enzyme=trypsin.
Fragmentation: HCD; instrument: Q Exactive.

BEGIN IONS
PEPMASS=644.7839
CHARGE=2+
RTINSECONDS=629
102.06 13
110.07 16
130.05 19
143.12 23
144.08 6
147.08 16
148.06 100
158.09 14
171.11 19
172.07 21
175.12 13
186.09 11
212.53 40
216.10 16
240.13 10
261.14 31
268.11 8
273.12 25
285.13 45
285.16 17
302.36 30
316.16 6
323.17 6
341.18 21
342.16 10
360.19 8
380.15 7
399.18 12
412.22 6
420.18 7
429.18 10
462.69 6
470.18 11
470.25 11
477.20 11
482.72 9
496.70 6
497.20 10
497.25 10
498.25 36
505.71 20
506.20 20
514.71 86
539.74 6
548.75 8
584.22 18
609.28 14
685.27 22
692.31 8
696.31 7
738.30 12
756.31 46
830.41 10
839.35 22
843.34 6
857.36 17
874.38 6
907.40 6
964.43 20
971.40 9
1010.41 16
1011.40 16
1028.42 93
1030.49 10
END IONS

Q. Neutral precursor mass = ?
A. It is 1287.553 Da, since (m/z − 1.00728) × 2 gives that value.

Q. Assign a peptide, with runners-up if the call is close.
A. NAM[Oxidation]HNTATNGLE (prob. 99%)

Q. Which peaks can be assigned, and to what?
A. 102.06: immonium E, 110.07: immonium H, 130.05: y_1-18, 143.12: int(GL-28), 144.08: int(NG-28), 148.06: y_1, 158.09: a_2, 171.11: int(GL), 172.07: int(NG), 186.09: b_2, 216.10: int(NT), 261.14: y_2, 273.12: int(TNG), 285.16: int(NGL), 420.18: b_8-18^2+, 429.18: b_8^2+, 470.18: b_4, 477.20: b_9-18^2+, 505.71: b_10-18^2+, 506.20: b_10-17^2+, 514.71: b_10^2+, 584.22: b_5, 685.27: b_6, 692.31: b_7-64, 738.30: b_7-18, 756.31: b_7, 839.35: b_8-18, 857.36: b_8, 907.40: b_9-64, 964.43: b_10-64, 971.40: b_9, 1010.41: b_10-18, 1011.40: b_10-17, 1028.42: b_10

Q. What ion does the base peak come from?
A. The ion y_1 gives the peak at m/z 148.06; it corresponds to the last residue (E), charge 1+.

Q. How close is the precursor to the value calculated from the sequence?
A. Calculated m/z 644.7830 implies an error of +1.5 ppm.

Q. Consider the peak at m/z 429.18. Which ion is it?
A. For m/z 429.18, the assignment is b_8^2+: the first 8 residues (NAMHNTAT), charge 2+.

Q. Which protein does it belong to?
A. Major outer membrane protein (lpg2961, Q5ZRC1), residues 259 to 270.